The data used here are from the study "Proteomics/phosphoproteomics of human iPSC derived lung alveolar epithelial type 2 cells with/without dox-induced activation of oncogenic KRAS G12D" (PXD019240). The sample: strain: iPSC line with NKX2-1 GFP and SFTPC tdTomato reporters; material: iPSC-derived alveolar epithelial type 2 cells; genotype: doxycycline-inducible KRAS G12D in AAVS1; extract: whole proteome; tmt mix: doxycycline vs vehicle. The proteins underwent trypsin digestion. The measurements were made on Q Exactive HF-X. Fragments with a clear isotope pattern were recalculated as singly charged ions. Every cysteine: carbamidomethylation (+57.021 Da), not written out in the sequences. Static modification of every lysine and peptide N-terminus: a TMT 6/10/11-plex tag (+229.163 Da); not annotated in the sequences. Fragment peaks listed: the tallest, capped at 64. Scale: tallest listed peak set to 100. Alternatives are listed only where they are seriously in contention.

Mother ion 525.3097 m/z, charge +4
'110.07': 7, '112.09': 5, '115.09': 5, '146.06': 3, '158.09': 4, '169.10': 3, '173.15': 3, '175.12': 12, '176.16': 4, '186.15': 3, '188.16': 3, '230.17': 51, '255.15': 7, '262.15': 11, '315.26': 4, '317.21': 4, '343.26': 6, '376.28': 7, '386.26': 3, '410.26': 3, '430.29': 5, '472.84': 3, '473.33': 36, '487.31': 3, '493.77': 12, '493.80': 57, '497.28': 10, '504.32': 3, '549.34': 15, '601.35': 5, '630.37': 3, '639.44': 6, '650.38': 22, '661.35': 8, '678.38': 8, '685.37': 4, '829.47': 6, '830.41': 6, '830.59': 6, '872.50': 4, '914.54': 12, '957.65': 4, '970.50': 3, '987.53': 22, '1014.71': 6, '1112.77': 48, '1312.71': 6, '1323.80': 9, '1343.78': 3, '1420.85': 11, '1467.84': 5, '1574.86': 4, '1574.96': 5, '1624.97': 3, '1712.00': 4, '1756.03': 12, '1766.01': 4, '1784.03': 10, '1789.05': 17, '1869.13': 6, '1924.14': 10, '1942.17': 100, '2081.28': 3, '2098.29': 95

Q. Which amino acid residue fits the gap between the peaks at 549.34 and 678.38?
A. The step is 129.04; glutamate (E) has residue mass 129.04 and matches it.

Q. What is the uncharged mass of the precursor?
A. The expression (m/z − 1.00728) × 4 evaluates to 2097.210 Da.

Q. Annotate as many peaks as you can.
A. 175.12 y1 +R, 497.28 y5, 685.37 y7 +ST, 1323.80 y11, 1420.85 y12 +P, 549.34 b2 +YR, 678.38 b3 +E, 1756.03 b12, 158.09 y1-NH3, 255.15 y2-NH3, 661.35 b3-NH3, 650.38 a3, 112.09 Imm-R-NH3, 230.17 intact tag

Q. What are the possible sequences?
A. YREPPALKSTPGAPR
ID confidence: secure

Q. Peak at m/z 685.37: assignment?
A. The m/z 685.37 peak is y7, meaning the last 7 residues (STPGAPR), charge 1+.

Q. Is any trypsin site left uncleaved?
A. The number of missed sites is 2: after R2 and K8.

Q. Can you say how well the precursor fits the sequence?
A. Calc. m/z 525.3098, error -0.2 ppm.